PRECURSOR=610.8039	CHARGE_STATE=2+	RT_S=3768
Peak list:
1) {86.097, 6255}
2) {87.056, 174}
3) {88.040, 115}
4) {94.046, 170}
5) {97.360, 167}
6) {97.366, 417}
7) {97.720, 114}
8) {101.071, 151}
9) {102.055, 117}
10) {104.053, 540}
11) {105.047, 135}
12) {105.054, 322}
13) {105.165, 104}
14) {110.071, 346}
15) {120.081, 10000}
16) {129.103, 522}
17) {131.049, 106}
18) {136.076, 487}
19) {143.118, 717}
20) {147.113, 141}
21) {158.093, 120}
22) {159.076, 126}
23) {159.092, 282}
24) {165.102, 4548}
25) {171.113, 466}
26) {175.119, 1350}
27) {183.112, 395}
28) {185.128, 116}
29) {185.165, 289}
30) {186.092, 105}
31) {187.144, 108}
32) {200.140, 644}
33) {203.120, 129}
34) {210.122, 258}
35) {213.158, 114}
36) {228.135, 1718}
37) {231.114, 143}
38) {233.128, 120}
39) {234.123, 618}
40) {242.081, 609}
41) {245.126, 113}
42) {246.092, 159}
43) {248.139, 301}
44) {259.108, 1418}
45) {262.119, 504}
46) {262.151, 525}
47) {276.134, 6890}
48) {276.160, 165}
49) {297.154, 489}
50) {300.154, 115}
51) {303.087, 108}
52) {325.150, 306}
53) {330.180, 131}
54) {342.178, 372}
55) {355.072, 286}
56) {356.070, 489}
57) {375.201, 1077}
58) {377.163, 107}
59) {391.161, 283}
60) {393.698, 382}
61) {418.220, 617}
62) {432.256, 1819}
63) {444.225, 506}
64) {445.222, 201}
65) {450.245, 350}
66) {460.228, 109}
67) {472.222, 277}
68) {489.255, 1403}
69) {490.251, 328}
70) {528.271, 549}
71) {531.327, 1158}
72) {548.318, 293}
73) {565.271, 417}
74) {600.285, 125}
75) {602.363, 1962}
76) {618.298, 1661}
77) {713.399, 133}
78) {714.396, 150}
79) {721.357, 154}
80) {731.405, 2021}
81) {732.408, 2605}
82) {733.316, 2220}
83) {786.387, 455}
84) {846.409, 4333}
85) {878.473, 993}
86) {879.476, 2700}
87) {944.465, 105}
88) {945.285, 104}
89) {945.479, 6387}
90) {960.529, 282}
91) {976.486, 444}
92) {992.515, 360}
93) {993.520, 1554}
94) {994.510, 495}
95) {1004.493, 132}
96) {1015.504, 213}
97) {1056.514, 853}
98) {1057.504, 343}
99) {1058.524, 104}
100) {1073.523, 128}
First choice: FQVLDEAGWR
Assignment confidence: very high
Bond coverage: 6 of 9; Protein's organism: Paracoccus denitrificans
Matched peaks: [(86.097, "L/I immonium"), (88.040, "D immonium"), (101.071, "Q immonium"), (102.055, "E immonium"), (120.081, "F immonium"), (158.093, "y1-NH3"), (159.092, "W immonium"), (175.119, "y1"), (185.165, "internal-VL-CO"), (200.140, "internal-QV-CO"), (213.158, "internal-VL"), (228.135, "internal-QV"), (248.139, "a2"), (259.108, "b2-NH3"), (276.134, "b2"), (375.201, "b3"), (418.220, "y3"), (489.255, "y4"), (528.271, "y9-H2O 2+"), (600.285, "y5-H2O"), (618.298, "y5"), (846.409, "y7"), (945.479, "y8"), (1056.514, "y9-NH3")]

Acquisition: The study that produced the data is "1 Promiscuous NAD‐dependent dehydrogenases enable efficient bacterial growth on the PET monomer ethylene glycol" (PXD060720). The specimen is from Paracoccus denitrificans SD1. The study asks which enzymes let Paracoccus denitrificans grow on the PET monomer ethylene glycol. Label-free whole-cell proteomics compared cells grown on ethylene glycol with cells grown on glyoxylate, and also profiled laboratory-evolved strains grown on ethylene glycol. Experimental condition: material: cells. Protease used: trypsin. Recorded with HCD fragmentation (instrument: Orbitrap Exploris 480).